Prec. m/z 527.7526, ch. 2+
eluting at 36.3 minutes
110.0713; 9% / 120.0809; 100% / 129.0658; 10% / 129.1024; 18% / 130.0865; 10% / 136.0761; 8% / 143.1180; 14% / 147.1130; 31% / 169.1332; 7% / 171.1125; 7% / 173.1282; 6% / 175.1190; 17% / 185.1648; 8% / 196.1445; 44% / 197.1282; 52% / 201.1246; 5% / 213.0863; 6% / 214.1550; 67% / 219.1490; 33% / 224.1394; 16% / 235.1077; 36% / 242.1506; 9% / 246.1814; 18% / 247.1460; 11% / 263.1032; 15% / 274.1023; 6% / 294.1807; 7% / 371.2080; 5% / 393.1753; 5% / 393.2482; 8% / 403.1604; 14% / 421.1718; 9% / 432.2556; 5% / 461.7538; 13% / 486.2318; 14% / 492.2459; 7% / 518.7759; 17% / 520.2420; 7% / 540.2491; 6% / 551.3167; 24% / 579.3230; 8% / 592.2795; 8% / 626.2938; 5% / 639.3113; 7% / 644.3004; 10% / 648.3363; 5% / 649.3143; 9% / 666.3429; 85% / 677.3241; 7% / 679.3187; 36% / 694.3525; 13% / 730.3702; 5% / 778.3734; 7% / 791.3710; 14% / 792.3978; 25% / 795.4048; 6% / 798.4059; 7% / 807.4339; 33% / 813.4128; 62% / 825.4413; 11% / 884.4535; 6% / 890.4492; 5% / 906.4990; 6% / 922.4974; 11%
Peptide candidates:
- DFLSC[Carbamidomethyl]VSAR, probability 99%
Mods: carbamidomethylation on C5 | Molecular formula: C44H71N13O15S | Theoretical neutral mass: 1053.4913 Da | Error: -0.6 ppm | Bond coverage: 5 of 8 | Protein's organism: Bos taurus | Stretches of unproven order: D1-F2, V6-A8
Peak assignments: imm. F at 120.0809 | y1 at 175.1190 | a2 at 235.1077 | b2 at 263.1032 | y4 at 432.2556 | y5 at 592.2795 | y6 at 679.3187 | y7 at 792.3978

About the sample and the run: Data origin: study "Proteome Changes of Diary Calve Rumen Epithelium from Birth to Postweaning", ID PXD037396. Sample: Bos taurus. Proteins were digested with trypsin. Measured on Q Exactive HF (HCD).